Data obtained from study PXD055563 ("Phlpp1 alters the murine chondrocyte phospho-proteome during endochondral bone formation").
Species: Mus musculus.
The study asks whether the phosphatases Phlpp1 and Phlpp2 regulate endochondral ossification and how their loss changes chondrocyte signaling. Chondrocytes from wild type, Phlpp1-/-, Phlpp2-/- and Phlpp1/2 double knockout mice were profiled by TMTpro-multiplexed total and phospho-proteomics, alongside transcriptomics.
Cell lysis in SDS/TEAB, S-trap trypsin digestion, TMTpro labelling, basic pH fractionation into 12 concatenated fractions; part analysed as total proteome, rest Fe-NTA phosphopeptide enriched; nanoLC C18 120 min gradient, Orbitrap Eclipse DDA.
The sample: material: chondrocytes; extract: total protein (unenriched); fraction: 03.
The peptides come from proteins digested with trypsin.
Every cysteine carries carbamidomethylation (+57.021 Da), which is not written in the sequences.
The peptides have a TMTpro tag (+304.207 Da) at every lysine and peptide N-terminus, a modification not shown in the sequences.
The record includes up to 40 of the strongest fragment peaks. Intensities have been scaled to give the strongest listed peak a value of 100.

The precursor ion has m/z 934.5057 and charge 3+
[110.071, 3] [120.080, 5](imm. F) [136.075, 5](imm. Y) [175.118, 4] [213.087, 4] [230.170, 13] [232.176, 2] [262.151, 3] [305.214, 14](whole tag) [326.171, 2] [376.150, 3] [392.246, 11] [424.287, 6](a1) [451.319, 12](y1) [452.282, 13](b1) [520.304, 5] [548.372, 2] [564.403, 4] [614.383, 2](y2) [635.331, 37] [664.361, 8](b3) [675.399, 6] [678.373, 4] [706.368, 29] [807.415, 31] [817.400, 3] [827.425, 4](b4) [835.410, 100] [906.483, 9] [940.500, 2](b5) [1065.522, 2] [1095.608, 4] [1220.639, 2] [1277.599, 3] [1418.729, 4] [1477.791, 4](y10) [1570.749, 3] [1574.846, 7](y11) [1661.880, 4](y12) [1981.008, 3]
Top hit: FPDYLTVSPPIGDLQAFYK + a sodium ion in place of a proton (+21.982 Da) (site open), good, 90%
Source protein: Arginine--tRNA ligase, cytoplasmic (Rars1, Q9D0I9)
Organism: Mus musculus
Observed mass: 2800.495 Da